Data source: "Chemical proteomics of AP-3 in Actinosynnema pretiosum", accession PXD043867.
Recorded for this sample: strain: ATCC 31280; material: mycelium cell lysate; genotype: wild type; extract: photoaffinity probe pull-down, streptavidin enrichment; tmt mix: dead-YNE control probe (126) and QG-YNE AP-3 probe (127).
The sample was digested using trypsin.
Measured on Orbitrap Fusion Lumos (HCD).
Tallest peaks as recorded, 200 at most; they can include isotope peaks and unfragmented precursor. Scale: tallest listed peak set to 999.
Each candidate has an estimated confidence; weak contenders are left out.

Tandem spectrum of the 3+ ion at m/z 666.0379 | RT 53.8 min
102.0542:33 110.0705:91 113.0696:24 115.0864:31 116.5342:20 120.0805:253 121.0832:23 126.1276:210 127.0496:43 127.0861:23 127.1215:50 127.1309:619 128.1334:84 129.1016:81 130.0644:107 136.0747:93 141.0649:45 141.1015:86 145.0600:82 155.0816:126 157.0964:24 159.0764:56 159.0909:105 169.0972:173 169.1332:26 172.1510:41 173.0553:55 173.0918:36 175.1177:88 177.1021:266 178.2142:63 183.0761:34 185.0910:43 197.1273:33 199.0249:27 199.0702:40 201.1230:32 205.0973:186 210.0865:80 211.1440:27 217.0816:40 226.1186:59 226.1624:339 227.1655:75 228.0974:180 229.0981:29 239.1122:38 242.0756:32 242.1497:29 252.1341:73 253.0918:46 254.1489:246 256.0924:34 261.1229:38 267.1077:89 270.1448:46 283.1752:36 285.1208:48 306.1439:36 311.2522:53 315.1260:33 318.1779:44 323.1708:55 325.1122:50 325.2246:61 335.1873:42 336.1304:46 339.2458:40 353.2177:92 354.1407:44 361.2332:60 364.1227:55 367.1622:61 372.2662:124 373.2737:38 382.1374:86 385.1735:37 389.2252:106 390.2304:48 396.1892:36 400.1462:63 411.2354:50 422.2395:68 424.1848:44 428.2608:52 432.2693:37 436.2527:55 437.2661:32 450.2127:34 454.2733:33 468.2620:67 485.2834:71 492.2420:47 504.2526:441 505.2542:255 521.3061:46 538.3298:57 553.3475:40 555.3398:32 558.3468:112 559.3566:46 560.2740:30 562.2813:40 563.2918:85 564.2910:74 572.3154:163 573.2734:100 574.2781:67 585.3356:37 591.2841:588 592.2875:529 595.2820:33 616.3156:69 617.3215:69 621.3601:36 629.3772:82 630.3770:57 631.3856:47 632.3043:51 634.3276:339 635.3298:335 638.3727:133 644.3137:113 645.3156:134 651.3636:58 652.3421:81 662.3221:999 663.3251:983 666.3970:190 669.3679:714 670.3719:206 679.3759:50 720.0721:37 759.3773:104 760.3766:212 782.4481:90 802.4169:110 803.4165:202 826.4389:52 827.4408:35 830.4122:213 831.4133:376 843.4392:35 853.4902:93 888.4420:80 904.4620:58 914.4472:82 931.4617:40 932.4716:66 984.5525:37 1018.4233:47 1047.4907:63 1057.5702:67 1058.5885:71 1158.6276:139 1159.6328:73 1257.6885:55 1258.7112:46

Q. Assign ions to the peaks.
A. 175.1177 y1, 428.2608 y4, 485.2834 y5, 572.3154 y6, 669.3679 y7, 335.1873 y7++, 782.4481 y8, 853.4902 y9, 1057.5702 y11, 1158.6276 y12, 1257.6885 y13, 205.0973 b2, 318.1779 b3, 411.2354 y4-NH3, 651.3636 y7-H2O, 652.3421 y7-NH3, 468.2620 b5-H2O, 177.1021 a2, 226.1186 internal-APG, 254.1489 internal-PGV, 306.1439 internal-TGF, 323.1708 internal-PAPG, 353.2177 internal-PGVV, 396.1892 internal-PSGPG, 422.2395 internal-PAPGV, 521.3061 internal-PAPGVV, 120.0805 imm F, 121.0832 imm F isotope, 670.3719 y7 isotope, 1159.6328 y12 isotope

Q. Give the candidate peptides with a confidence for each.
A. GFLPAPGVVTGFALPSGPGVR [firm, 99%]

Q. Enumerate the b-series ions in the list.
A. b2 and b3.

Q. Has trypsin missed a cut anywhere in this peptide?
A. There are none.